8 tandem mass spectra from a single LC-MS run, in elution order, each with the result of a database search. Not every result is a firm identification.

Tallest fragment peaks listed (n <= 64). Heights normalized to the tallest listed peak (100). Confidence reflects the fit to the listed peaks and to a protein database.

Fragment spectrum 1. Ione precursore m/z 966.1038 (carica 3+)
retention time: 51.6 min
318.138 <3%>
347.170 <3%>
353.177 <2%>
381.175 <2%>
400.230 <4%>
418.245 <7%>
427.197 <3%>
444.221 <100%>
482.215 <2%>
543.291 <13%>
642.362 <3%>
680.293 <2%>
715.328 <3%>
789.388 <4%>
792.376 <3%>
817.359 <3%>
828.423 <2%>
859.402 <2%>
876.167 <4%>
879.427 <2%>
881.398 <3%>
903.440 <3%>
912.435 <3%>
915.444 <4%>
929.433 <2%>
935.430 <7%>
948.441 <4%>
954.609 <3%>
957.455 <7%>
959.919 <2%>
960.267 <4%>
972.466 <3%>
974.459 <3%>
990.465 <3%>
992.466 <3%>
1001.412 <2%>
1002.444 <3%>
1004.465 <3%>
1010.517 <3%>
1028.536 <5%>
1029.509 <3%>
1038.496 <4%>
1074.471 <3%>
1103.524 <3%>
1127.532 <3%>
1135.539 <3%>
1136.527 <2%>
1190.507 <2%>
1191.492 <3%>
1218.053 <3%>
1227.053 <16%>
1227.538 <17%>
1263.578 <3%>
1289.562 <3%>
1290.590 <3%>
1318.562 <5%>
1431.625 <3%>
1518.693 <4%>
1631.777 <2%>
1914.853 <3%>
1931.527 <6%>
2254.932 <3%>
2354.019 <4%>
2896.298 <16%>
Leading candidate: TTDC[Carbamidomethyl]TGGILSIQTDQGEEANM[Dioxidation]VVPGDR
P(correct): 40%
Runners-up: another sequence or form [60%]
Annotated peaks:
ion	m/z
y(3) +GDR	347.170
y(4) +P	444.221
y(5) +V	543.291
y(6) +V	642.362
y(9) +ANM[Dioxidation]	990.465
b(21)	2254.932
b(22) +V	2354.019
y(4)-NH3	427.197
y(9)-H2O	972.466
precursor	2896.298

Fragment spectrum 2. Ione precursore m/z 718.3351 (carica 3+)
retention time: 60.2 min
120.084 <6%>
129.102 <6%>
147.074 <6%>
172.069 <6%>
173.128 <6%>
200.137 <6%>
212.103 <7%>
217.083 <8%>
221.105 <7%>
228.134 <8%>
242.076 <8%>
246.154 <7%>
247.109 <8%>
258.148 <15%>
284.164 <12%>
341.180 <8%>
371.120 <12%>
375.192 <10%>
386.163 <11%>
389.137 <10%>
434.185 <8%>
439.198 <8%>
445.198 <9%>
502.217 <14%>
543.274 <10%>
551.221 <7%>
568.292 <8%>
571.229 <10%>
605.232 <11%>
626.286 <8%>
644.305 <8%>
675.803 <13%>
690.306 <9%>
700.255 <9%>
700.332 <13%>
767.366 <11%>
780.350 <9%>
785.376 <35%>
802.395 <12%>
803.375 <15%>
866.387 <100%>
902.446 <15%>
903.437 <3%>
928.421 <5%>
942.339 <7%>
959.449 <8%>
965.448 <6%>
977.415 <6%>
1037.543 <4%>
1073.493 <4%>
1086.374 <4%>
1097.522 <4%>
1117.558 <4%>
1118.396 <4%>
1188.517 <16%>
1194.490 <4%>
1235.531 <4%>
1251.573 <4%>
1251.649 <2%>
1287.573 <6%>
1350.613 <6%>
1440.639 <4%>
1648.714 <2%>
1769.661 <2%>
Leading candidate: DGSELSTIVGNDVSEQM[Oxidation]VQ[Deamidated]K
P(correct): 45%
Runners-up: DGSELSTIVGNDVSEQ[Deamidated]M[Oxidation]VQK [40%]; another sequence or form [15%]
Same sequence; the site is what is uncertain.
Annotated peaks, taking the likeliest candidate:
ion	m/z
y(7)	866.387
y(8) +V	965.448
y(11) +GND	1251.573
y(11)(2+)	626.286
y(12) +V	1350.613
y(12)(2+)	675.803
b(4)	389.137
b(5) +L	502.217
b(7) +ST	690.306
b(8) +I	803.375
b(9) +V	902.446
b(11) +GN	1073.493
b(12) +D	1188.517
y(1)-H2O	129.102
y(7)-CH4SO	802.395
b(3)-H2O	242.076
b(4)-H2O	371.120
b(6)-H2O	571.229
b(8)-H2O	785.376
internal SE	217.083
internal M[Oxidation]V	247.109
internal VGND	386.163

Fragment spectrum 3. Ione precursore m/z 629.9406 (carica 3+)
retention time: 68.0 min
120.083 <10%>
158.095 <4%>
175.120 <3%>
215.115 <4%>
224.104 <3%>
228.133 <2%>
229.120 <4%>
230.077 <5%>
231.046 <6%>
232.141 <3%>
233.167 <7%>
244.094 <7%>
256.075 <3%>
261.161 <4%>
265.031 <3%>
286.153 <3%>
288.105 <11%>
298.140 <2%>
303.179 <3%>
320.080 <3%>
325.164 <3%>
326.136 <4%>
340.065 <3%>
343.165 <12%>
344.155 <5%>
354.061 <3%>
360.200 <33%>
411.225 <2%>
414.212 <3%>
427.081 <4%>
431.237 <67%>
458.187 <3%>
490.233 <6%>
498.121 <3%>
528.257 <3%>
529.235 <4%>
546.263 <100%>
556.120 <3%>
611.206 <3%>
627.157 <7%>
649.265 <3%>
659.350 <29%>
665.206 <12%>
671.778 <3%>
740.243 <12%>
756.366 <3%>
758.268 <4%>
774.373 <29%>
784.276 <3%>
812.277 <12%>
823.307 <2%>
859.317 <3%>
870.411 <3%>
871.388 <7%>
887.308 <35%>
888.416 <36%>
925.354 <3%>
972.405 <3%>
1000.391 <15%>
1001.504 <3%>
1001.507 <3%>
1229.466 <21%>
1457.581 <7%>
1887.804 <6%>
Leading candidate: M[Oxidation]C[Glutathione]ALFINDLDAGAGR
P(correct): 90%
Runners-up: nothing close
Chemical formula: C76H122N22O28S3; Mass error: +2.0 ppm; Residues whose order the peaks leave open: M1-C2
Annotated peaks:
ion	m/z
y(1) +R	175.120
y(2) +G	232.141
y(3) +A	303.179
y(4) +G	360.200
y(5) +A	431.237
y(6) +D	546.263
y(7) +L	659.350
y(8) +D	774.373
y(9) +N	888.416
y(10) +I	1001.504
b(2) +M[Oxidation]C[Glutathione]	556.120
b(3) +A	627.157
b(4) +L	740.243
b(5) +F	887.308
b(6) +I	1000.391
b(8) +ND	1229.466
b(10) +LD	1457.581
y(1)-NH3	158.095
y(2)-NH3	215.115
y(3)-NH3	286.153
y(5)-NH3	414.212
y(6)-H2O	528.257
y(6)-NH3	529.235
y(8)-H2O	756.366
y(9)-H2O	870.411
y(9)-NH3	871.388
b(5)-CH4SO	823.307
a(5)	859.317
a(6)	972.405
precursor	1887.804
internal IN	228.133
internal DL	229.120
internal ND	230.077
internal LF-CO	233.167
internal DAG	244.094
internal LF	261.161
internal NDLD	458.187
internal FIND	490.233
F immonium	120.083

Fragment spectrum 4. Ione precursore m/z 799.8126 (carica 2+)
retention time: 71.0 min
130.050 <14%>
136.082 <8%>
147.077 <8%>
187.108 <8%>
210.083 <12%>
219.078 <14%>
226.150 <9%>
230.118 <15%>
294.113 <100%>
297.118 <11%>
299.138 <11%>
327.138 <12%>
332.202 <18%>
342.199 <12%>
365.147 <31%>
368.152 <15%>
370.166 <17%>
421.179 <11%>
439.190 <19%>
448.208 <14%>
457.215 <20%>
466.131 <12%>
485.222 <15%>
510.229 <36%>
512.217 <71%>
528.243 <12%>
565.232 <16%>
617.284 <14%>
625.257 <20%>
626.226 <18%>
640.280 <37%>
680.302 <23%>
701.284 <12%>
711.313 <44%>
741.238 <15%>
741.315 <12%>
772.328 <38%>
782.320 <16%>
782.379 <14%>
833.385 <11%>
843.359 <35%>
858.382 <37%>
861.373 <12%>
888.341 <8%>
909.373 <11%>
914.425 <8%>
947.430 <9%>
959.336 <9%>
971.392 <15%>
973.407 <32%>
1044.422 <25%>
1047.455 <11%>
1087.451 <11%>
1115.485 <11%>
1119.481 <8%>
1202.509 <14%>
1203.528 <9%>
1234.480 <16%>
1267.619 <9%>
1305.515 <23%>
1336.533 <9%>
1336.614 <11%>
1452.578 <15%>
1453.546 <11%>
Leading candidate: ASS[Phospho]ASAADFAQFAM[Oxidation]Q
P(correct): 45%
Runners-up: AS[Phospho]SASAADFAQFAM[Oxidation]Q [35%]; ASSAS[Phospho]AADFAQFAM[Oxidation]Q [20%]
Same sequence; the site is what is uncertain.
Annotated peaks, taking the likeliest candidate:
ion	m/z
y(1) +Q	147.077
y(2) +M[Oxidation]	294.113
y(3) +A	365.147
y(4) +F	512.217
y(5) +Q	640.280
y(6) +A	711.313
y(7) +F	858.382
y(8) +D	973.407
y(10) +AA	1115.485
y(11) +S	1202.509
b(7)	626.226
b(8) +D	741.238
b(10) +FA	959.336
b(12) +QF	1234.480
b(13) +A	1305.515
b(14) +M[Oxidation]	1452.578
y(1)-NH3	130.050
b(4)-H3PO4	299.138
b(5)-H2O	466.131
b(7)-H3PO4	528.243
b(10)-H3PO4	861.373
internal AM[Oxidation]	219.078

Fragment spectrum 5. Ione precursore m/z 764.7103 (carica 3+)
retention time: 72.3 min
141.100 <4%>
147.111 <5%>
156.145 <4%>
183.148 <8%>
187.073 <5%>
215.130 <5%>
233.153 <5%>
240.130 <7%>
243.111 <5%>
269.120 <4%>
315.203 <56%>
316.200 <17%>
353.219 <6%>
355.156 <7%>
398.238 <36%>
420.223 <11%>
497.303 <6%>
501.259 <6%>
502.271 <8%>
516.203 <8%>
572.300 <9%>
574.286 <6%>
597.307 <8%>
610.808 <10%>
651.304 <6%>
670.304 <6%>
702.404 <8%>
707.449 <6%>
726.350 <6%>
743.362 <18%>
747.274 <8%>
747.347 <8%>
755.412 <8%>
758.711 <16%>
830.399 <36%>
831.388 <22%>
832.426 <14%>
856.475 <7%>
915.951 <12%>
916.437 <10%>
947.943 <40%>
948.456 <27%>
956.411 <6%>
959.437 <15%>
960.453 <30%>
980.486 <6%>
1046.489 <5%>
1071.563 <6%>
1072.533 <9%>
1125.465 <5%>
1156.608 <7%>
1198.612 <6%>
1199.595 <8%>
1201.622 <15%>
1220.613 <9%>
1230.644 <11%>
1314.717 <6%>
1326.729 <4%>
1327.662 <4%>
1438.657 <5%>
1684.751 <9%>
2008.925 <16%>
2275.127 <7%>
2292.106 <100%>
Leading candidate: LGINPIVM[Oxidation]SAGELESGNAGEPAK with a sodium ion in place of a proton (+21.982 Da) (unlocalised)
P(correct): 90%
Runners-up: nothing close
Annotated peaks:
ion	m/z
y(1) +K	147.111
y(3) +PA	315.203
y(5) +GE	501.259
y(6) +A	572.300
y(8) +GN	743.362
y(9) +S	830.399
y(10) +E	959.437
y(11) +L	1072.533
y(15)	1438.657
y(17) +VM[Oxidation]	1684.751
y(19)(2+) +PI	947.943
y(20) +N	2008.925
b(4)	398.238
b(7) +PIV	707.449
b(12)	1220.613
y(8)-NH3	726.350
y(19)-CH4SO(2+)	915.951
precursor-H2O(3+)	758.711
precursor	2292.106

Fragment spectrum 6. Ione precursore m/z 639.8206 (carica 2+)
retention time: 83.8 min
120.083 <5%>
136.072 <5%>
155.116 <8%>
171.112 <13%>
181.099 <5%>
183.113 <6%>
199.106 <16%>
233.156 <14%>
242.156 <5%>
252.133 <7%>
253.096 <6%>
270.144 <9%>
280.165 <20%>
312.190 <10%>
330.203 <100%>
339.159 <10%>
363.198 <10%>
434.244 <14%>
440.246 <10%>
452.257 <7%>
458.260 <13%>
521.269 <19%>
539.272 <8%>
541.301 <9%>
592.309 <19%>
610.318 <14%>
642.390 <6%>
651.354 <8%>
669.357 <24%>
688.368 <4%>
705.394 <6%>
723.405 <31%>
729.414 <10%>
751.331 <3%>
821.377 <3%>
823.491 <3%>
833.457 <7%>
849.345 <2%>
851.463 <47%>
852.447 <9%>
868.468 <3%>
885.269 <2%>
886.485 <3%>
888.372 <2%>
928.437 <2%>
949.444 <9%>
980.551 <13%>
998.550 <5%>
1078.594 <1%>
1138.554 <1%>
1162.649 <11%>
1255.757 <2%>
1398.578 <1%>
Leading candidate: S[Phospho]LPTASALQPTL
P(correct): 98%
Runners-up: nothing close
Chemical formula: C53H92N13O21P; Mass error: -0.1 ppm; Cleavage: one end was not made by the enzyme; Residues whose order the peaks leave open: S1-L2, P3-A5, A7-L8, P10-L12
Annotated peaks:
ion	m/z
y(3) +PTL	330.203
y(4) +Q	458.260
y(6) +AL	642.390
y(7) +S	729.414
y(10) +PTA	998.550
b(8)	821.377
b(9) +Q	949.444
y(3)-H2O	312.190
y(4)-H2O	440.246
y(10)-H2O	980.551
b(2)-H3PO4	183.113
b(3)-H3PO4	280.165
b(5)-H3PO4	452.257
b(7)-H3PO4	610.318
b(8)-H3PO4	723.405
b(9)-H3PO4	851.463
a(2)	253.096
internal PT-CO	171.112
internal PT-H2O	181.099
internal PT	199.106
internal PTA-H2O	252.133
internal PTA	270.144
internal PTASAL	541.301

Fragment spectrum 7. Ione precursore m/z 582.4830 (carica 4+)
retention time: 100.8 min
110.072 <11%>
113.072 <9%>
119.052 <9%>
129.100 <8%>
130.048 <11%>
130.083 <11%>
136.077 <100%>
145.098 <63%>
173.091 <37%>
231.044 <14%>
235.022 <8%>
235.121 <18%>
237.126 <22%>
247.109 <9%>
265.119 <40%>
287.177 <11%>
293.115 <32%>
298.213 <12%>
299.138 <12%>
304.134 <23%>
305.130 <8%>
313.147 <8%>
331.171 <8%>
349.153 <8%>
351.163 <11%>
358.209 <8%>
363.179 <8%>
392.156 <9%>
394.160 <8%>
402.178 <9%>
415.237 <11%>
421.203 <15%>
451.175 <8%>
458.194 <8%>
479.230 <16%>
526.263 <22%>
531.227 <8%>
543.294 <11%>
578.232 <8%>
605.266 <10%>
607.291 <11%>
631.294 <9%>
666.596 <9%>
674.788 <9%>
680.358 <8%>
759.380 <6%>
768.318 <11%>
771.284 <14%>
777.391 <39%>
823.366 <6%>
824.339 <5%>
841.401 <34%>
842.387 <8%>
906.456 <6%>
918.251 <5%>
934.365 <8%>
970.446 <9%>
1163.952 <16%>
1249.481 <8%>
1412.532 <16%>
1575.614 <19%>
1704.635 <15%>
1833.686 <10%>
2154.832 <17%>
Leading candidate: TAGTYEYYC[Glutathione]EPHQGAGM[Oxidation]K
P(correct): 90%
Runners-up: nothing close
Chemical formula: C97H139N25O36S3; Mass error: +2.2 ppm; Residues whose order the peaks leave open: T1-A2, G3-Y5, Y8-C9, P11-H12, G14-A15, G16-K18
Annotated peaks:
ion	m/z
y(3) +GM[Oxidation]K	351.163
y(5) +GA	479.230
y(6) +Q	607.291
y(8) +PH	841.401
y(8)(2+)	421.203
y(9) +E	970.446
y(11)(2+) +YC[Glutathione]	771.284
y(12) +Y	1704.635
y(13) +E	1833.686
y(16) +GTY	2154.832
b(2) +TA	173.091
y(4)-CH4SO	358.209
b(4)-H2O	313.147
b(6)-H2O	605.266
b(7)-H2O	768.318
a(2)	145.098
precursor-NH3(4+)	578.232
precursor(2+)	1163.952
internal PH	235.121
internal TY-H2O	247.109
internal TY	265.119
internal YE	293.115
internal PHQ	363.179
internal TYE	394.160
H immonium	110.072
Y immonium	136.077

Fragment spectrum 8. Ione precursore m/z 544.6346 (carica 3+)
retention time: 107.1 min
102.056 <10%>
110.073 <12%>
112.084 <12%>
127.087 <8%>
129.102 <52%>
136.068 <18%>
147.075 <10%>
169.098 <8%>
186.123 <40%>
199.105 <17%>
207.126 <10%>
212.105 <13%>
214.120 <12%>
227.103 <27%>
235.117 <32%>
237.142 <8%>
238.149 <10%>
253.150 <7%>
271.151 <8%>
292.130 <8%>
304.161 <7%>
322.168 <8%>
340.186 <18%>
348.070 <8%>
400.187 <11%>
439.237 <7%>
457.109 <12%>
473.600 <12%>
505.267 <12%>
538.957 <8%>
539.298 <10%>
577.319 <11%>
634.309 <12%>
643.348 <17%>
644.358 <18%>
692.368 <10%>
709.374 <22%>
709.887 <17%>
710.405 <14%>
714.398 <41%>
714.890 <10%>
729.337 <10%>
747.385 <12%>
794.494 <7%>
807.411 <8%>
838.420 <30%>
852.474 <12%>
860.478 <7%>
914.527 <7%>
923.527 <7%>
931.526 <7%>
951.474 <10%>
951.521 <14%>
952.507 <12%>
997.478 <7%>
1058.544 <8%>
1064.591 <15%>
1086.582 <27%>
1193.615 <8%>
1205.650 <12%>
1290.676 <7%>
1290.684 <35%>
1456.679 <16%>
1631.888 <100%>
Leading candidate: NVKPELLENRPHVS
P(correct): 99%
Runners-up: nothing close
Chemical formula: C71H118N22O22; Mass error: +1.8 ppm; Cleavage: one end was not made by the enzyme; Residues whose order the peaks leave open: N1-V2, N9-R10, P11-H12, V13-S14
Annotated peaks:
ion	m/z
y(4)	439.237
y(6) +NR	709.374
y(7) +E	838.420
y(9) +LL	1064.591
y(10) +E	1193.615
y(11) +P	1290.676
y(12)(2+) +K	709.887
y(12)(3+)	473.600
b(2) +NV	214.120
b(8)	923.527
b(12)(2+)	714.398
y(5)-H2O	577.319
a(2)	186.123
precursor-NH3(3+)	538.957
precursor	1631.888
internal PEL	340.186
internal NRPH	505.267
E immonium	102.056
H immonium	110.073

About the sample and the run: Experimental condition: organism: Physcomitrella patens. The proteins had been digested by trypsin. The mass spectrometer was TripleTOF 5600.